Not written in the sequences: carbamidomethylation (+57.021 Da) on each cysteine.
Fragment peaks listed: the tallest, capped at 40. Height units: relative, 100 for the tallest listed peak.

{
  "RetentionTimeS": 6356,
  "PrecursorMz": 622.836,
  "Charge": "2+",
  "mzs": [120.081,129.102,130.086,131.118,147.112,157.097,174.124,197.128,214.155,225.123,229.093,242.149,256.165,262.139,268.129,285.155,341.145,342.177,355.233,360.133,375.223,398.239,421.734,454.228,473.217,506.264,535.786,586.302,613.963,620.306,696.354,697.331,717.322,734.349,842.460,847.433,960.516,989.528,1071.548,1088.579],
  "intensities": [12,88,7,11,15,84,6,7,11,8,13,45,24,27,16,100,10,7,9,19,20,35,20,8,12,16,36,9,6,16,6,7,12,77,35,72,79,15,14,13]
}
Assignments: y1 +K at 147.112; y2 +D at 262.139; y3 +L at 375.223; y4 +M at 506.264; y5 +N at 620.306; y6 +N at 734.349; y7 +I at 847.433; y8 +L at 960.516; y9 +Q at 1088.579; b1 +(+43.01)-I at 157.097; b2 +Q at 285.155; b3 +L at 398.239; y1-NH3 at 130.086; y6-NH3 at 717.322; y9-NH3 at 1071.548; y9-H2O++ at 535.786; b2-NH3 at 268.129; a1 at 129.102; QL-CO internal at 214.155; NN internal at 229.093; QL internal at 242.149; INN internal at 342.177; QLI internal at 355.233; NNM internal at 360.133; INNM internal at 473.217
Proposed peptides:
1) (+43.01)-IQLINNMLDK [0.90]
Mods: carbamylation on the N-terminus
Bond coverage: 9 of 9
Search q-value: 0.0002
Residues whose order the peaks leave open: none

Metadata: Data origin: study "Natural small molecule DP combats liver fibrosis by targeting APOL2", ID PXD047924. The biological source of the sample is Homo sapiens. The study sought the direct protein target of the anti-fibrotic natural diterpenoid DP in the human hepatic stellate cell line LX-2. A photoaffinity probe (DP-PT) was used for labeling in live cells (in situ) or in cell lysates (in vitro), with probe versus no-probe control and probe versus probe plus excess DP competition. Sample details: strain: LX-2; material: hepatic stellate cells (live-cell labeling); comparison: 20 µM DP-PT probe versus 20 µM DP-PT probe plus 100 µM DP. Enzyme: trypsin. Recorded with HCD fragmentation (instrument: Q Exactive).